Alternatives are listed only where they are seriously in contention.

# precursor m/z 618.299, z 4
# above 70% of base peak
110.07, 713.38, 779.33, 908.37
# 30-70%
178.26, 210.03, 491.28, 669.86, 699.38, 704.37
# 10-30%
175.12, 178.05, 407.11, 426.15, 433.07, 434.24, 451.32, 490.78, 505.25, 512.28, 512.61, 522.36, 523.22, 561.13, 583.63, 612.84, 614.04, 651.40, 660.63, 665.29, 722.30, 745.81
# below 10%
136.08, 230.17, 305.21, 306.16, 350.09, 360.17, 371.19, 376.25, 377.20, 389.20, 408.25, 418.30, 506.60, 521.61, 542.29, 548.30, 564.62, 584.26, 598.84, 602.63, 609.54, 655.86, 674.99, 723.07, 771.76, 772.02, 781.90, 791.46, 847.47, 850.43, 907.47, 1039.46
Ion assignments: {"y1": 175.12, "y2": 306.16, "y3": 377.20, "y5": 505.25, "y6": 665.29, "y7": 722.30, "y8": 779.33, "y9": 908.37, "y10(2+)": 523.22, "y14(2+)": 745.81, "y18(3+)": 660.63, "b1": 376.25, "b2": 491.28, "b3": 548.30, "b5(2+)": 434.24, "b6(2+)": 490.78, "b8(2+)": 612.84, "b9(2+)": 669.86, "b10(2+)": 713.38, "b11(2+)": 781.90, "b11(3+)": 521.61, "b12(3+)": 564.62, "b13(3+)": 583.63, "b14(3+)": 602.63, "b16(3+)": 674.99, "y3-NH3": 360.17, "y19-NH3(2+)": 1039.46, "b5-NH3": 850.43, "b10-H2O(2+)": 704.37, "precursor-NH3(4+)": 614.04, "H immonium": 110.07, "Y immonium": 136.08, "whole tag": 305.21}
Proposed sequence: [TMTpro]-ADGYRIPFNSHEGGC[Carbamidomethyl]GAAMR
Probability: 99%
Bonds covered: 17 of 19
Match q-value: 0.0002
Protein match: ADP-ribosylhydrolase ARH1 (Adprh, P54923)
Location: 120-139
Organism: Mus musculus
Observed mass: 2469.167 Da

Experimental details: Biological source: Mus musculus. Recorded for this sample: material: heart. The enzyme used for digestion was trypsin. The spectra come from Orbitrap Fusion Lumos, and fragmentation was by HCD.